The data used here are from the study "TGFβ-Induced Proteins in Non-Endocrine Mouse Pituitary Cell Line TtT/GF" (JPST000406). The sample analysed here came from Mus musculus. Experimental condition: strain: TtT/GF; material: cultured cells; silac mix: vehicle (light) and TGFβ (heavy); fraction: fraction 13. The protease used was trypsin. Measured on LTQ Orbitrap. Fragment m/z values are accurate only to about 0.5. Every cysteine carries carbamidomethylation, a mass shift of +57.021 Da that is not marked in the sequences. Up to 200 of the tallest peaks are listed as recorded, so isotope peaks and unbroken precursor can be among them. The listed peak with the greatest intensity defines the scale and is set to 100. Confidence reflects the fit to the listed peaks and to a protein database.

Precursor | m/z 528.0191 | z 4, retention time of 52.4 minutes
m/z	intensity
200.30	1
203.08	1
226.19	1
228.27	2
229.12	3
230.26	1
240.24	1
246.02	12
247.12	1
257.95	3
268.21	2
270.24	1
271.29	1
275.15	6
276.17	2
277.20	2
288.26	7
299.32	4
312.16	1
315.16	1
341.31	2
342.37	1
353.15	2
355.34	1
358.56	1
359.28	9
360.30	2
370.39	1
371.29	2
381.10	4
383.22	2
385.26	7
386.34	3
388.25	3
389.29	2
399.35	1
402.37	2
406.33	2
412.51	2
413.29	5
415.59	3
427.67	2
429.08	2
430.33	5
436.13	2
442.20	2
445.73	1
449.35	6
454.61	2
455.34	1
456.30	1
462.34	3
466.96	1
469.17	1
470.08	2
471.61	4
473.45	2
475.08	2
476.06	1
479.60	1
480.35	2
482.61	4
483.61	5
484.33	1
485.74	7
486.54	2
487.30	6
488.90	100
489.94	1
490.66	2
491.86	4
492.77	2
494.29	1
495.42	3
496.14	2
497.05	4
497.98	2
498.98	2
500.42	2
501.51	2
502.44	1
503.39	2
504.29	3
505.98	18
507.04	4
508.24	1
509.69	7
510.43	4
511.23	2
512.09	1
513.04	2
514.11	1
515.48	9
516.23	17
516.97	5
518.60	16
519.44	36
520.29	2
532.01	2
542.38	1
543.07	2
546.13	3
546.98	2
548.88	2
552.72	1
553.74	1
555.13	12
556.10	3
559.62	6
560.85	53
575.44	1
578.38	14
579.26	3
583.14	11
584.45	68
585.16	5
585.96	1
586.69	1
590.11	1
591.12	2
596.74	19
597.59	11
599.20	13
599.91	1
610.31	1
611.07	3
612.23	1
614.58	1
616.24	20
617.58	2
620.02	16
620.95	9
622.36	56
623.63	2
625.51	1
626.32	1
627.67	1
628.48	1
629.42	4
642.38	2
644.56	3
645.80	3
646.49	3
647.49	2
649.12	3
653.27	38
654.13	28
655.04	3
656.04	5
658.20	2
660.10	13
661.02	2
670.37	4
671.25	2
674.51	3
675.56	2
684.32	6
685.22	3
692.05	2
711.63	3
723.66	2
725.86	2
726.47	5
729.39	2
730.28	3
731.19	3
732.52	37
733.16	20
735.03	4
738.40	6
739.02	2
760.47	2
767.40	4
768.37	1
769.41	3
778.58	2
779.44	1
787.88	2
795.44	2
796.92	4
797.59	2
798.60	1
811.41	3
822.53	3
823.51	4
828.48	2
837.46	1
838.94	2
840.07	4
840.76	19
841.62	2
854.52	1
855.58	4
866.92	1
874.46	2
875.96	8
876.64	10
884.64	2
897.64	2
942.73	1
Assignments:
b2	246.02
b3	359.28
b3 isotope	360.30
y13+++	488.90
y9++	505.98
y15+++	560.85
y16+++	584.45
y11++	620.02
y17+++	622.36
y18+++	660.10
y13++	732.52
y15++	840.76
y16++	875.96
Sequence: MNLASEPQEVLHIGSAHNR[Label:13C(6)], confident
Chemical formula: C82[13C]6H143N29O29S; Monoisotopic mass: 2108.0528 Da; Matched intensity: 37%; Protein: PDZ and LIM domain protein 1 (Pdlim1, O70400); Protein positions: 104-122; Taxon: Mus musculus; Measured neutral mass: 2108.047 Da